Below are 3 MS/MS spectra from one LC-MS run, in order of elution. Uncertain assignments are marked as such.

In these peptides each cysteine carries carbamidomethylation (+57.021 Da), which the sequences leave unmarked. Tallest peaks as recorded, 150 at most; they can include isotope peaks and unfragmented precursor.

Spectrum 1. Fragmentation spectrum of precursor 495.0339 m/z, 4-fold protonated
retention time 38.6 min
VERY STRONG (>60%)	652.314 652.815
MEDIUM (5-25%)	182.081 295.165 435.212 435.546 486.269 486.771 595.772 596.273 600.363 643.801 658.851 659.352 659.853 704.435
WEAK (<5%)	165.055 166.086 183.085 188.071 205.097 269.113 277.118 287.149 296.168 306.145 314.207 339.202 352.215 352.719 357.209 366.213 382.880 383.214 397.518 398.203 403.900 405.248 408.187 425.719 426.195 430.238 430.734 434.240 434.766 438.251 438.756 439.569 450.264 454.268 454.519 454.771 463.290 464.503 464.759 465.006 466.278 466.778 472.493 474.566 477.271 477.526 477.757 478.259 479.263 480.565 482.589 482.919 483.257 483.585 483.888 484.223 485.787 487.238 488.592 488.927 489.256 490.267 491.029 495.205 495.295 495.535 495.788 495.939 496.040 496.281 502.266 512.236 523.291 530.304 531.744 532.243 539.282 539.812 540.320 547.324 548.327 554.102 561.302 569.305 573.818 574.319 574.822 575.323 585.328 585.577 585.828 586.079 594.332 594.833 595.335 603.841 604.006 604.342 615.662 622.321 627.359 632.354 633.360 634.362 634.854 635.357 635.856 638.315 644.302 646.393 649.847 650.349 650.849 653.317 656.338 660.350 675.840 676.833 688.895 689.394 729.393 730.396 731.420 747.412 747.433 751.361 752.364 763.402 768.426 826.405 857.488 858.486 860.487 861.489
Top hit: SRSAKAGLQFPVGRIARY
Confidence in the match: 75%
Assignments: 182.081 y1, 604.342 y10^2+ isotope, 603.841 y10^2+, 539.812 y9^2+, 530.304 b5, 183.085 y1 isotope, 689.394 y12^2+ isotope, 688.895 y12^2+, 466.278 y8^2+

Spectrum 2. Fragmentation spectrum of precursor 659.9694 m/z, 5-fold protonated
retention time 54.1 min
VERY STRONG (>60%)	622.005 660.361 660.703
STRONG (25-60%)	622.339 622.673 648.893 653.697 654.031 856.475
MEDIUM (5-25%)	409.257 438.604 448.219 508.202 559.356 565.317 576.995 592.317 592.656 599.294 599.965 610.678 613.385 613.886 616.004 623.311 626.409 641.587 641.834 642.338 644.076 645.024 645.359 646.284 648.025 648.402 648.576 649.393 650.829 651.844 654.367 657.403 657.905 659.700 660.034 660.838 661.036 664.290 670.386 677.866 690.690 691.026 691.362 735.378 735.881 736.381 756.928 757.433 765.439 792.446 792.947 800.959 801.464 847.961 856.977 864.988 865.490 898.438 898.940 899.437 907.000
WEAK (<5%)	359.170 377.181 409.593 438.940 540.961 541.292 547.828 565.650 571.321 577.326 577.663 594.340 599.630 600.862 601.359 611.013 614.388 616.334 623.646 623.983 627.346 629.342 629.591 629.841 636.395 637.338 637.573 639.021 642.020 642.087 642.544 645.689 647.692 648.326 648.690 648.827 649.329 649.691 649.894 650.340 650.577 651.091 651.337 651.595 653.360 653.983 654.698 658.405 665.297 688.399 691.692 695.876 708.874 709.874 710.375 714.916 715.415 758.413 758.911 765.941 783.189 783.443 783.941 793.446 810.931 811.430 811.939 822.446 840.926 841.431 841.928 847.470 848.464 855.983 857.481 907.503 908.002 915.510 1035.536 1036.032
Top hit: HRLKAGRPIPVPGSGQQVTQLGHVKDLSTAF as its M+1 isotope
Confidence in the match: 40%
Assignments: 613.385 b11^2+, 691.026 y20^3+ isotope, 613.886 b11^2+ isotope, 690.690 y20^3+, 691.362 y20^3+ 2nd isotope, 409.257 b11^3+, 822.446 y15^2+, 758.911 y14^2+ isotope, 691.692 y20^3+ 3rd isotope, 614.388 b11^2+ 2nd isotope, 1035.536 y20^2+, 409.593 b11^3+ isotope, 758.413 y14^2+, 708.874 y13^2+, 1036.032 y20^2+ isotope

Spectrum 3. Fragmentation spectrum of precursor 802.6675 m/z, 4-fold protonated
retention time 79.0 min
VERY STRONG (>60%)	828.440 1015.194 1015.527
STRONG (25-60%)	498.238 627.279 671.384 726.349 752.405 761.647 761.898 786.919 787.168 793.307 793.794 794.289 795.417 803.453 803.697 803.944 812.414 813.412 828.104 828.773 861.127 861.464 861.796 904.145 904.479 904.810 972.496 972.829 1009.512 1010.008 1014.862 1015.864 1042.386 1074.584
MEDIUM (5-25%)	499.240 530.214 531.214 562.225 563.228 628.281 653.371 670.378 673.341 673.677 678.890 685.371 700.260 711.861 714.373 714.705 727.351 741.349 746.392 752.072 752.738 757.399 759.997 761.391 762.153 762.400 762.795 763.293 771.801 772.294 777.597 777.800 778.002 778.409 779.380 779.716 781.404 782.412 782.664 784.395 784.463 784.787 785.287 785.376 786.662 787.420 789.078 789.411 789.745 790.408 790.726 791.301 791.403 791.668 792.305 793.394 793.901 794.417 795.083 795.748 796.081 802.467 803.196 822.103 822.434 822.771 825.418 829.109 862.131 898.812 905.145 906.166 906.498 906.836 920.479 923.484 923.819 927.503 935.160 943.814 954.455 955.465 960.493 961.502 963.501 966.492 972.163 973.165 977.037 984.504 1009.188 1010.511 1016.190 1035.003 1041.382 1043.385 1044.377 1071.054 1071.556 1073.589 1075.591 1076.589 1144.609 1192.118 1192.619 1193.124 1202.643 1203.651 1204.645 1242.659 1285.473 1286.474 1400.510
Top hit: EKVGKEGVITVNDGKTLENELEVVEGM[+15.9949]KF
Confidence in the match: 90%
Assignments: 1015.527 b28^3+ 2nd isotope, 1015.194 b28^3+ isotope, 828.440 b23^3+ isotope, 904.479 b25^3+ isotope, 861.464 b24^3+ isotope, 972.829 b27^3+ 2nd isotope, 828.773 b23^3+ 2nd isotope, 904.810 b25^3+ 2nd isotope, 972.496 b27^3+ isotope, 828.104 b23^3+, 861.796 b24^3+ 2nd isotope, 627.279 y5, 726.349 y6, 1014.862 b28^3+, 861.127 b24^3+, 1015.864 b28^3+ 3rd isotope, 498.238 y4, 904.145 b25^3+, 795.417 b22^3+ isotope, 752.405 b21^3+ isotope, 795.083 b22^3+, 825.418 y7, 972.163 b27^3+, 752.072 b21^3+, 954.455 y8, 862.131 b24^3+ 3rd isotope, 628.281 y5 isotope, 752.738 b21^3+ 2nd isotope, 795.748 b22^3+ 2nd isotope, 653.371 b6-H2O, 955.465 y8 isotope, 973.165 b27^3+ 3rd isotope, 905.145 b25^3+ 3rd isotope, 727.351 y6 isotope, 714.373 b20^3+, 1193.124 b22^2+ 2nd isotope, 714.705 b20^3+ isotope, 499.240 y4 isotope, 1071.556 b20^2+ isotope, 685.371 b13^2+, 1192.118 b22^2+, 1192.619 b22^2+ isotope, 796.081 b22^3+ 3rd isotope, 829.109 b23^3+ 3rd isotope, 1071.054 b20^2+

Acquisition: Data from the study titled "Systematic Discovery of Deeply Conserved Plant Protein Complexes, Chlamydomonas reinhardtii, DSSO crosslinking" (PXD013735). Material from Chlamydomonas reinhardtii was analysed. Native lysate fractionated on BioSep SEC-s-4000; fractions crosslinked with 0.5 mM DSSO for 1 h, ultrafiltered, reduced/alkylated, digested with trypsin or chymotrypsin, C18 desalted; Orbitrap Fusion Lumos, 135 min data-dependent MS2 (CID) and MS3 (HCD) crosslink method. The sample: run type: fraction series; strain: UTEX 90; material: whole-cell native extract; treatment: DSSO crosslinking (0.5 mM, 1 hour); extract: size exclusion chromatography fraction of native extract; fraction: SEC fraction 16. Digestion was done with chymotrypsin. How were the spectra acquired? On Orbitrap Fusion Lumos, using CID.